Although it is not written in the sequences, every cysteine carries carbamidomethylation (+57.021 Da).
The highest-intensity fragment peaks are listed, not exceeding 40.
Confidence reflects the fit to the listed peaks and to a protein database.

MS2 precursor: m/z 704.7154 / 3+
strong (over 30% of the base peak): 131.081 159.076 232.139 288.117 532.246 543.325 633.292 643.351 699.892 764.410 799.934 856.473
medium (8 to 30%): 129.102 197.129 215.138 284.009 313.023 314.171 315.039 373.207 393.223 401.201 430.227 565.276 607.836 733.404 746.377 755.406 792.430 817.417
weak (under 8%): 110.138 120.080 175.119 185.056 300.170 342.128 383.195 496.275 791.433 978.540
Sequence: [+42.0106]-TRTLAEIAKVELDNMPLR
Chance of being right: 0.90
Alternative assignments: nothing close
Modifications: acetylation on the N-terminus; Calculated mass: 2111.1409 Da; Error: -7.8 ppm; Matched intensity: 40%; Taxon: Homo sapiens; Neutral mass: 2111.124 Da; Order not shown by the fragments: T1-R2, K9-L17
Assigned peaks:
175.119: y1
300.170: b2
314.171: internal LAE
607.836: y10 2+
643.351: y11 2+
699.892: y12 2+
733.404: b13-NH3 2+
755.406: y13-H2O 2+
764.410: y13 2+
799.934: y14 2+
856.473: y15 2+

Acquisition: The sample is from Homo sapiens. Peptide fragmentation: HCD.